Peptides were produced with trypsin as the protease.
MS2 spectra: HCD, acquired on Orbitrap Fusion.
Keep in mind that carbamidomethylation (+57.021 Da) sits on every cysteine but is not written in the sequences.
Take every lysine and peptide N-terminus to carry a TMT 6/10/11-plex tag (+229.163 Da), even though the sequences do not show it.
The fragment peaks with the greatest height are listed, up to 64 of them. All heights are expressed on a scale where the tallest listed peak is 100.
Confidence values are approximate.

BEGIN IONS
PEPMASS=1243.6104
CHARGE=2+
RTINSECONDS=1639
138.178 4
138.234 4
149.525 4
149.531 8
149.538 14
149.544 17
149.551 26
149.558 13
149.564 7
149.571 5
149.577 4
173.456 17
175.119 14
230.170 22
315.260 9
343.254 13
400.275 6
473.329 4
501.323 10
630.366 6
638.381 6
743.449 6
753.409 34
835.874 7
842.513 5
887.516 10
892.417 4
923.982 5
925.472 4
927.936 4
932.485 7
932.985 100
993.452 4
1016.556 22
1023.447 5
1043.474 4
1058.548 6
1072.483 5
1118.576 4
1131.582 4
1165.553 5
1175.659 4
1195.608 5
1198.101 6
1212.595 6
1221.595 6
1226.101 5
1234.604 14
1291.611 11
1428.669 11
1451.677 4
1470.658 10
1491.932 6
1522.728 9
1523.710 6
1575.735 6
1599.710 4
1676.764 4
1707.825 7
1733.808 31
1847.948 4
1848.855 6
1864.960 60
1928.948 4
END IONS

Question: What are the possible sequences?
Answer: IGTHN[+0.9840]GTFHCDEALACALLR
Estimated confidence: 99%
Competing matches: none

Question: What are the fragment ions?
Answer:
y1	175.119
cleaved tag	230.170
a1	315.260
b1	343.254
b2	400.275
a3	473.329
b3	501.323
b4	638.381
b5	753.409
b13^2+	835.874
y8	887.516
b14^2+	892.417
b15^2+	927.936
y17^2+	993.452
y9	1016.556
b17^2+	1043.474
b8	1058.548
y19^2+	1072.483
y10	1131.582
b9	1195.608
parent-H2O^2+	1234.604
y11	1291.611
y12	1428.669
b11	1470.658
y13	1575.735
b12	1599.710
y15	1733.808

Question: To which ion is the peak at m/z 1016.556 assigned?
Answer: The peak at m/z 1016.556 comes from y9, that is, the last 9 residues (EALACALLR), charge 1+.

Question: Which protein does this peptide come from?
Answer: MYG1 exonuclease (MYG1, Q9HB07), residues 47 to 66.

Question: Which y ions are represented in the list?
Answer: y1, y8, y9, y10, y11, y12, y13, y15, y17 and y19.